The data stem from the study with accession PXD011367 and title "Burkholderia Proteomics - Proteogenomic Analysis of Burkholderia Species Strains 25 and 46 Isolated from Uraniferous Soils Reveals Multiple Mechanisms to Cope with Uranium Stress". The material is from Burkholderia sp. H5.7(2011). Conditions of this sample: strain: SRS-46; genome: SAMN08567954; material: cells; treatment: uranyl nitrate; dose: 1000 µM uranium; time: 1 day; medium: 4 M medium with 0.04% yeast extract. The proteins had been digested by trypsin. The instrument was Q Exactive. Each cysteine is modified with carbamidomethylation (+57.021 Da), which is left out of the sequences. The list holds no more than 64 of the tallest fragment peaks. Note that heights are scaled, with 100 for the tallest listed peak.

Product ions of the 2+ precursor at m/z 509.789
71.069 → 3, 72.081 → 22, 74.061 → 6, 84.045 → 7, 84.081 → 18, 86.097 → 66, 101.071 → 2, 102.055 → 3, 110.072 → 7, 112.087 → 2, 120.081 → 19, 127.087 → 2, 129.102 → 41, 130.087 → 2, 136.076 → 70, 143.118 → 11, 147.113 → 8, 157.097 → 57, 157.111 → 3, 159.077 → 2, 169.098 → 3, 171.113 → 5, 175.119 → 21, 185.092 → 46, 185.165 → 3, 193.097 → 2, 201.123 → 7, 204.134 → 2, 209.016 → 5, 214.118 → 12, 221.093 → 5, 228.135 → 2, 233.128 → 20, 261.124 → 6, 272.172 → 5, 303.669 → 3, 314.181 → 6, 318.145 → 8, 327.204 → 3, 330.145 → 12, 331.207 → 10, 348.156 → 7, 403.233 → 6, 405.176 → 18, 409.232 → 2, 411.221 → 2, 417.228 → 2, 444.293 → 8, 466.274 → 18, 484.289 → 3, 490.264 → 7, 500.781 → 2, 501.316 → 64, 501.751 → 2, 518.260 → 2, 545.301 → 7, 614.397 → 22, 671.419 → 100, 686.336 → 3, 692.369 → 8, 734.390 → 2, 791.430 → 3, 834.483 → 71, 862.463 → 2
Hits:
1. SPYGIGLGVR | high
Molecular formula: C46H75N13O13; Calculated mass: 1017.5607 Da; Matched intensity: 78%; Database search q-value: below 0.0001; Measured neutral mass: 1017.563 Da; Order taken from the database: G8-V9
Annotation: 72.08 [Imm-V], 86.10 [Imm-L/I], 112.09 [Imm-R-NH3], 136.08 [Imm-Y], 143.12 [GI-CO internal], 157.10 [a2], 171.11 [GI internal], 175.12 [y1], 185.09 [b2], 193.10 [YG-CO internal], 221.09 [YG internal], 228.14 [GIG internal], 233.13 [PY-CO internal], 261.12 [PY internal], 314.18 [y3-NH3], 318.15 [PYG internal], 327.20 [GLGV internal], 330.15 [b3-H2O], 331.21 [y3], 348.16 [b3], 405.18 [b4], 409.23 [y8-NH3^2+], 444.29 [y4], 466.27 [y9^2+], 484.29 [y5-NH3], 490.26 [a5], 500.78 [prec-H2O^2+], 501.32 [y5], 518.26 [b5], 614.40 [y6], 671.42 [y7], 834.48 [y8]